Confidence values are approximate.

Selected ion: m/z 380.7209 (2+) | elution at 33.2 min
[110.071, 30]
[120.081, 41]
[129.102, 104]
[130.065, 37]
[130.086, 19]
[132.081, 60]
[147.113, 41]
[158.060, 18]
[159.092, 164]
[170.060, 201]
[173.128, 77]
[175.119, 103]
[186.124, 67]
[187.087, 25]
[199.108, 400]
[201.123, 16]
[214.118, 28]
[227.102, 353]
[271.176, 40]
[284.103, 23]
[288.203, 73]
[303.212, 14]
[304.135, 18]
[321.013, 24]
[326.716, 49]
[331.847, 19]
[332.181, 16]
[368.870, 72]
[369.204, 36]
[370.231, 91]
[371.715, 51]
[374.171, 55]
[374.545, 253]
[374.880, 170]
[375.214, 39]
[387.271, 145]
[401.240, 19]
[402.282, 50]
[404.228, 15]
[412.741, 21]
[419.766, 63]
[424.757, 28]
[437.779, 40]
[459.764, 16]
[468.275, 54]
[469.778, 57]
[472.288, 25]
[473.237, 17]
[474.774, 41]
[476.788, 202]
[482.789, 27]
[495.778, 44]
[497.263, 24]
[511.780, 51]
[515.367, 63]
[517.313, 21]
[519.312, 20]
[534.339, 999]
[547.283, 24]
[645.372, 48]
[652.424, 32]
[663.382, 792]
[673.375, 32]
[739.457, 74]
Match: PEFVLR, 98%
Modifications: none | Monoisotopic mass: 759.4279 Da | Order taken from the database: none
Peak labels:
175.119 → y1
288.203 → y2
387.271 → y3
534.339 → y4
663.382 → y5
227.102 → b2
374.171 → b3
473.237 → b4
271.176 → y2-NH3
517.313 → y4-NH3
645.372 → y5-H2O
199.108 → a2
371.715 → precursor-H2O++
120.081 → F immonium

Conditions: Pools of synthetic human tryptic peptides analysed by 1 h LC-MS/MS on an Orbitrap Fusion ETD with multiple fragmentation schemes (three HCD scans, or two ion trap plus two HCD scans). Sample details: run type: standard. Method used for fragmentation: HCD. The peptides are synthetic standards.